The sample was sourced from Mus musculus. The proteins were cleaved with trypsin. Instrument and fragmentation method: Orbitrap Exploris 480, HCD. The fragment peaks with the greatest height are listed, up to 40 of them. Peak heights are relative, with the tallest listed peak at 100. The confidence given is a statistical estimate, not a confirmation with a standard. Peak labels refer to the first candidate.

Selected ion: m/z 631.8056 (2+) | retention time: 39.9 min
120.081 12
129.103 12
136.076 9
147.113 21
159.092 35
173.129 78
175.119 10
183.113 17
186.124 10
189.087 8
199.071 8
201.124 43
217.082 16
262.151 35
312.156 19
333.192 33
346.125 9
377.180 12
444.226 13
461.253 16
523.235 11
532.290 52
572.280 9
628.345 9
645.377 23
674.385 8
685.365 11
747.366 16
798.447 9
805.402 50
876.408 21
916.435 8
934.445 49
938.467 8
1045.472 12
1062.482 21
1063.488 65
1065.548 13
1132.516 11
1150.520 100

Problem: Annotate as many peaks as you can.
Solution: y1 175.12, y2 262.15, y3 377.18, y6 747.37, y7 876.41, y8 1062.48, b2 201.12, y8-NH3++ 523.24, b2-H2O 183.11, a2 173.13, immonium W 159.09

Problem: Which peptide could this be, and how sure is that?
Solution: SIWEEQIN[Deamidated]SR (prob. 0.98)

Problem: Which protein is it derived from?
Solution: DnaJ homolog subfamily C member 10 (Dnajc10, Q9DC23), residues 757 to 766.

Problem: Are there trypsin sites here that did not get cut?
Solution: Missed sites: 0.